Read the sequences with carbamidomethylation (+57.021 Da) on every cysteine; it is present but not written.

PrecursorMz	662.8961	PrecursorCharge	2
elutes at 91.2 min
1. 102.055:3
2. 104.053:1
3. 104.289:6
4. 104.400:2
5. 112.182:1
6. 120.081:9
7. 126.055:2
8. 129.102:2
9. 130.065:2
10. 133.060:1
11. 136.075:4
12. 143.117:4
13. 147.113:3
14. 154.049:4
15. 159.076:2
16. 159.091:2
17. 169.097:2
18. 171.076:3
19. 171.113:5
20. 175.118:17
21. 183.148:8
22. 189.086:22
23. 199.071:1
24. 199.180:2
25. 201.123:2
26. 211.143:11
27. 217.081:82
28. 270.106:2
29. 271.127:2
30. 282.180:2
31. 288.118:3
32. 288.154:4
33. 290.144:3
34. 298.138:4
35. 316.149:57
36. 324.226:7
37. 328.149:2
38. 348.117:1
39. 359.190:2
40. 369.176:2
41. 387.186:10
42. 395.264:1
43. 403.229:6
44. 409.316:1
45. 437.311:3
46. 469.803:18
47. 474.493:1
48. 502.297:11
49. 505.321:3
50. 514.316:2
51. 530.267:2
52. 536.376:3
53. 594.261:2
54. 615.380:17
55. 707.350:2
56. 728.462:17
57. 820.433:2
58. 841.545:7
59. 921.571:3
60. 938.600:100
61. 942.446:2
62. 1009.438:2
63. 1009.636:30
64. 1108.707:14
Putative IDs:
  SEVAPLLLVIDR: near certain
Chemical formula: C60H105N15O18
Theoretical neutral mass: 1323.7762 Da
Intensity explained: 87%
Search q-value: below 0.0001
Precursor neutral mass: 1323.778 Da
Order not fixed by the main ion series: S1-E2
Assignments:
102.055,Imm-E
143.117,int VA-CO
169.097,int AP
171.113,int VA
175.118,y_1+
183.148,int PL-CO
189.086,a_2+
199.071,b_2-H2O+
211.143,int PL
217.081,b_2+
282.180,int APL
288.154,a_3+
290.144,y_2+
298.138,b_3-H2O+
316.149,b_3+
324.226,int PLL
359.190,a_4+
369.176,b_4-H2O+
387.186,b_4+
395.264,int APLL
403.229,y_3+
437.311,int PLLL
469.803,y_8++
502.297,y_4+
505.321,y_9++
536.376,int PLLLV
615.380,y_5+
728.462,y_6+
841.545,y_7+
921.571,y_8-NH3+
938.600,y_8+
1009.636,y_9+
1108.707,y_10+

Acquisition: Organism: Marchantia polymorpha. Sample conditions: run type: fraction series; material: thallus with rhizoids; pooled conditions: Tak-1, Tak-2, Mpfer-1, Mpmri-1; extract: strong cation exchange fractionation; fraction: SCX fraction 8. The proteins were cleaved with trypsin. The spectra come from Q Exactive Plus, and fragmentation was by HCD.